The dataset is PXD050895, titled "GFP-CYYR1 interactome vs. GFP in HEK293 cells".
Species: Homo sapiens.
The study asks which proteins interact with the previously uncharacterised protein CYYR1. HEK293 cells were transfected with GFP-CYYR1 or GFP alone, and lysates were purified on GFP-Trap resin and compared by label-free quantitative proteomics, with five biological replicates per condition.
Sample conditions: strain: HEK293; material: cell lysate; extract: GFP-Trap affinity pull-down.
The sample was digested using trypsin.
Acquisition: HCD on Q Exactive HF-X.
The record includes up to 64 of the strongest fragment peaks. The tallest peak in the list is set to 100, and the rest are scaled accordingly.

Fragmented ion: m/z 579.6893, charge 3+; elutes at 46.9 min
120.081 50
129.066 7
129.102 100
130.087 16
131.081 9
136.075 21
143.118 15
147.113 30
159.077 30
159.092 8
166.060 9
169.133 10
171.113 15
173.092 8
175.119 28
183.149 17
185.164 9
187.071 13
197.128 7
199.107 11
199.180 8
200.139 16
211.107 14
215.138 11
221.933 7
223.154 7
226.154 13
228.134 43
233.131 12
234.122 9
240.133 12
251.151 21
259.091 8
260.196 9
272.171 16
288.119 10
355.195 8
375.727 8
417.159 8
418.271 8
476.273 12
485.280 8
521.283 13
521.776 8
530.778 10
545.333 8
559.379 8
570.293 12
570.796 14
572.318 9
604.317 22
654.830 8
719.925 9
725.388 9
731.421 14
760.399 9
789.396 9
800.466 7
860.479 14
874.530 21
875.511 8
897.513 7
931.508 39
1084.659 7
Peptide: VAKPKEPITDVSVIIK
Reliability: 0.90
PTMs: none; Theoretical neutral mass: 1736.0448 Da; Intensity explained: 25%; Backbone bonds with an ion: 8 of 15; Species: Homo sapiens; Order not shown by the fragments: V1-A2, P4-E6, T9-V11, S12-I14
Labelled peaks:
  129.10 y1-H2O
  130.09 y1-NH3
  143.12 a2
  147.11 y1
  171.11 b2
  260.20 y2
  375.73 b7^2
  559.38 y5
  719.93 y13^2
  874.53 y8
  1084.66 y10